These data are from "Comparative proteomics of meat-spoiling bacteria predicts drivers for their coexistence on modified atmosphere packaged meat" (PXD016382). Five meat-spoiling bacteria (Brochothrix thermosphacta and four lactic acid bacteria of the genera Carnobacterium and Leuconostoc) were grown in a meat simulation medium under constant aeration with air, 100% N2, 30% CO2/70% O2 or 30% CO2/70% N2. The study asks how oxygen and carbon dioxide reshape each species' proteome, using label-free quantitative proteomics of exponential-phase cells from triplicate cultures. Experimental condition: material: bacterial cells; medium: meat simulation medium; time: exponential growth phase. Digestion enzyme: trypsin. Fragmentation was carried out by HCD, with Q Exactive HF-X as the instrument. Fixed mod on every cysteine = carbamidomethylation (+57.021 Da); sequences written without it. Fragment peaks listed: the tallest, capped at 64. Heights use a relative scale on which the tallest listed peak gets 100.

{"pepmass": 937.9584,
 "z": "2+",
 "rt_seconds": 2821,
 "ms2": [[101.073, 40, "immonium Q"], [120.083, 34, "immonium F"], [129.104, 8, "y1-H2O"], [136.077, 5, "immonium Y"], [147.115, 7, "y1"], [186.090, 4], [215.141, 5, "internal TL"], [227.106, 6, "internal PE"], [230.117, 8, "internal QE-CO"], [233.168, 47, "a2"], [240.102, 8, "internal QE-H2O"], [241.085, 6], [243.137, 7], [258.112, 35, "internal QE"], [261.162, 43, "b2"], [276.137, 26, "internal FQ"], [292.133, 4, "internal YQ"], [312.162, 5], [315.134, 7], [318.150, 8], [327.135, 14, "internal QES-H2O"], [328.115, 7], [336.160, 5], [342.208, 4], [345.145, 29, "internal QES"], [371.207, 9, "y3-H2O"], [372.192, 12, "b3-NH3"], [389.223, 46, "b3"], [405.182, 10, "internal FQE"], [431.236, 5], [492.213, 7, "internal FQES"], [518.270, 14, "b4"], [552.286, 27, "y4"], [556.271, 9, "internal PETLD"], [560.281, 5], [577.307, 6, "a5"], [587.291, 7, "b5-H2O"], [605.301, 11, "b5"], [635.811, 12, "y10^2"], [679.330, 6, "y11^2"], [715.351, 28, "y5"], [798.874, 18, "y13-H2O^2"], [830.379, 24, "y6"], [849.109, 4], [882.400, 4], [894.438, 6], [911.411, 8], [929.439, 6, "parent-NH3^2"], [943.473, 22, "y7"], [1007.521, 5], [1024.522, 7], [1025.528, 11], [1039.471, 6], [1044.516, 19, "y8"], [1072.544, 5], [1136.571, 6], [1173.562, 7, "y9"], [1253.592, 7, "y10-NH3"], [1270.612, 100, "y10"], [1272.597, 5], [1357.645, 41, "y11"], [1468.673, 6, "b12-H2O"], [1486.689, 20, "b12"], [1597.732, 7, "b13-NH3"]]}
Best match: LFQESPETLDYYQNK
Match probability: 0.99
Elemental formula: C85H123N19O29
Calculated mass: 1873.8734 Da
Mass error: +15.4 ppm
Matched intensity: 86%
Bond coverage: 12 of 14
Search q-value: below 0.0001
From protein: ATP-dependent DNA helicase (pcrA, A0A7Z8D0C1)
Location: 201-215
Precursor neutral mass: 1873.902 Da